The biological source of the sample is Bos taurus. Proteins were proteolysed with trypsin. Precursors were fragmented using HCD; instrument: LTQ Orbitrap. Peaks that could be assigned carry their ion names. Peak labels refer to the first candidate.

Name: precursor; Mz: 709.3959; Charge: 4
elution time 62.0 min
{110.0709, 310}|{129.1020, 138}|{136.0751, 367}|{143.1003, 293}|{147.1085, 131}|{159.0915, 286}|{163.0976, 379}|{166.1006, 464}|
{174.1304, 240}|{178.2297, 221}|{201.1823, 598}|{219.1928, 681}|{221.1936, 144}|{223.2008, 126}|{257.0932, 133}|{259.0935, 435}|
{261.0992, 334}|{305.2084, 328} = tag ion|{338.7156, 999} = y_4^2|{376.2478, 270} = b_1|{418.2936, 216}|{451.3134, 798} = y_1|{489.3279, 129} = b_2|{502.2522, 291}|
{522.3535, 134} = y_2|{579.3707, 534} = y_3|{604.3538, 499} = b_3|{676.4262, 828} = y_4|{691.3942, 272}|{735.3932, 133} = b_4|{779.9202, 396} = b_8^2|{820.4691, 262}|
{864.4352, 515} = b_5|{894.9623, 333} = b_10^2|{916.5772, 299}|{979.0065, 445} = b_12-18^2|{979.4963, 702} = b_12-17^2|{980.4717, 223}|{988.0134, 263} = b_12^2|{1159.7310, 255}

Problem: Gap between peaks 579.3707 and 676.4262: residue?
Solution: Observed difference: 97.0555. Matching residue: proline (P). Residue mass: 97.0528.

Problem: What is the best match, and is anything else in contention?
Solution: (itraq8)-ALDMEDFK(itraq8)TEVSIAPGAK(itraq8)
Estimated confidence: confident, 99%

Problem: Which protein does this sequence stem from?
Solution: Inter-alpha-trypsin inhibitor heavy chain 2 (ITIH2, A0AAA9RW75), residues 232 to 249.

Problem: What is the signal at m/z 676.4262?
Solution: Peak m/z 676.4262 -> y_4: the last 4 residues (PGAK), charge 1+.

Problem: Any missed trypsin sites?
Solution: 1 in total, after K8.

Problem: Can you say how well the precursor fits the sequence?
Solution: The m/z should be 709.3989 in theory, so the error is -4.2 ppm.